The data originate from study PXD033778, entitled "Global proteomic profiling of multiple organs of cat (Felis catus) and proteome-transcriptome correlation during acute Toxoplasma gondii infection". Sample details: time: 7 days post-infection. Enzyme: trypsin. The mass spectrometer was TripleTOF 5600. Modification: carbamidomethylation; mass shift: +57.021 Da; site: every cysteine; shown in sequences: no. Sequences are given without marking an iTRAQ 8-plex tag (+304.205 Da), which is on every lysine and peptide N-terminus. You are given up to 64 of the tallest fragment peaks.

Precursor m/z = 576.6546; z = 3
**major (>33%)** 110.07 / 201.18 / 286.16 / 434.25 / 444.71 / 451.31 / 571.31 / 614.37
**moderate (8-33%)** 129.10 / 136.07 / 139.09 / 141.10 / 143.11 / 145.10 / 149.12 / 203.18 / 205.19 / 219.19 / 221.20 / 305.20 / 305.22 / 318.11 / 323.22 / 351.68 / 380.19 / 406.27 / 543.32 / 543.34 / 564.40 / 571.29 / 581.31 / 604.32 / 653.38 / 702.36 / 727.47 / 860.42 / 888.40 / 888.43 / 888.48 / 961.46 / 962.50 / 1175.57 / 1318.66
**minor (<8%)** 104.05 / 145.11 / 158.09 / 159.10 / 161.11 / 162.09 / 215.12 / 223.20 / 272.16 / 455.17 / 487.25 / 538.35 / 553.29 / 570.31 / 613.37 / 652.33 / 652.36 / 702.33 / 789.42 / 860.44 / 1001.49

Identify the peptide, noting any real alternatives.
EHMGEILYK
P(correct): 99%

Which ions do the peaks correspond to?
b1: 434.25
y1: 451.31
immonium H: 110.07
y2: 614.37
b5++: 444.71
b2: 571.31
b2++: 286.16
b4++: 380.19
b5: 888.43
a5: 860.42
a2: 543.32
y3: 727.47
immonium Y: 136.07
internal-MGE: 318.11
b3++: 351.68
b3: 702.36
a1: 406.27
immonium M: 104.05
y7-H2O++: 570.31
internal-HMGE: 455.17
b6: 1001.49

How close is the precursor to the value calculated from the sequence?
We calculate m/z 576.6585, so the error is -6.8 ppm.

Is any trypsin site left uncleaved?
Count: 0.

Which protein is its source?
V-type proton ATPase catalytic subunit A (ATP6V1A, A0ABI7XGE4), residues 573 to 581.

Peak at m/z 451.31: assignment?
At m/z 451.31 the ion is y1, which denotes the last residue (K), charge 1+.